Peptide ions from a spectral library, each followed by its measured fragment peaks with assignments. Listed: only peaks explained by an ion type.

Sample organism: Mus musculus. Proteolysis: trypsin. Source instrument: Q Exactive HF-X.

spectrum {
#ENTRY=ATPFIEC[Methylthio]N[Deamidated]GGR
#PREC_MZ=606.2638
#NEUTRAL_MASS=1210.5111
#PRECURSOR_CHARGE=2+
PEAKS
120.08=30.8 = F immonium
145.10=24.4 = a2
175.12=17.1 = y1
217.13=76.9 = internal PF-CO
232.14=75.9 = y2
245.13=100.0 = internal PF
289.16=93.0 = y3
553.19=45.2 = y5
795.31=98.0 = y7
942.38=38.9 = y8
1039.44=19.3 = y9
}
Match confidence: secure